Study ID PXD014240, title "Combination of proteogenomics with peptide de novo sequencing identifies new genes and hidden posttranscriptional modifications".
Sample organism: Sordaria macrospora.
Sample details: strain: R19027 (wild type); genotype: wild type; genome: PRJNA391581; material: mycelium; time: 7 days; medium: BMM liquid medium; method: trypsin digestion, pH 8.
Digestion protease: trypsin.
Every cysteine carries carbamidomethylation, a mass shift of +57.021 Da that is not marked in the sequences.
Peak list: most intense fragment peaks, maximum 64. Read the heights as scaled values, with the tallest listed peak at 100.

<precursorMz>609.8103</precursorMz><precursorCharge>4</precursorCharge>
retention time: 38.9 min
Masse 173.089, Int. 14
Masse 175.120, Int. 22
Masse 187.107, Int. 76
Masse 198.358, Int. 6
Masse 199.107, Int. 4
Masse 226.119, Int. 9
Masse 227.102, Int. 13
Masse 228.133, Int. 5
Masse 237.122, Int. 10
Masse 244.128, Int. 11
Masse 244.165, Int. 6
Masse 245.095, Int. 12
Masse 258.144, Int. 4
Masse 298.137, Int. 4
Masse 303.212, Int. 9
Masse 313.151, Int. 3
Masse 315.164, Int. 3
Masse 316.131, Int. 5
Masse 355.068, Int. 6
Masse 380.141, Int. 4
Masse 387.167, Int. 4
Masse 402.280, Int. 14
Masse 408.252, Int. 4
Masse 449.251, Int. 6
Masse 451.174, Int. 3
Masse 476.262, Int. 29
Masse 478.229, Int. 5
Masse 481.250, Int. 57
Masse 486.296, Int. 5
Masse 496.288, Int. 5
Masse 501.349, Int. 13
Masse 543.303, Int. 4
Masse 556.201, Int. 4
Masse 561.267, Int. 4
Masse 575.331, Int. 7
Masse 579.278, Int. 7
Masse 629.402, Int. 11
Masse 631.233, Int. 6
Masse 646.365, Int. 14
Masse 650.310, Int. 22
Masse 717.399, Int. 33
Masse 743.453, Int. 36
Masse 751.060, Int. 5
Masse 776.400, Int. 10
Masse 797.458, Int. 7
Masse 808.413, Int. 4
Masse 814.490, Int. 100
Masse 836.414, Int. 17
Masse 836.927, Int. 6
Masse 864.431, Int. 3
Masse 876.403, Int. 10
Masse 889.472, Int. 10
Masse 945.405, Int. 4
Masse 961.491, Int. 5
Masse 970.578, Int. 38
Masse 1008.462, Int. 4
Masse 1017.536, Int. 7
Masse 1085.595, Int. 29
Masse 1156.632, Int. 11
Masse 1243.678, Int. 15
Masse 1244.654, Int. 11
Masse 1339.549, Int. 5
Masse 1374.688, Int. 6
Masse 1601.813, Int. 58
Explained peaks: 814.490 y7+ | 187.107 b2+ | 970.578 y9+ | 743.453 y6+ | 1085.595 y10+ | 175.120 y1+ | 836.414 b8+ | 1243.678 y12+ | 402.280 y3+ | 227.102 int. PE | 501.349 y4+ | 629.402 y5+ | 244.128 int. DK | 1156.632 y11+ | 303.212 y2+ | 797.458 y7-NH3+ | 631.233 int. PEMSAD | 228.133 int. QV | 478.229 int. YDKA | 543.303 y10++ | 258.144 b3+ | 199.107 int. PE-CO | 808.413 a8+ | 298.137 int. APE | 315.164 int. DKA
Rank 1: SVATYDKAPEMSADGVANQVVKR (very high)
Monoisotopic mass: 2435.2115 Da | Precursor mass error: +0.3 ppm | Share of listed intensity explained: 52% | Cleavages seen: 14 of 22 | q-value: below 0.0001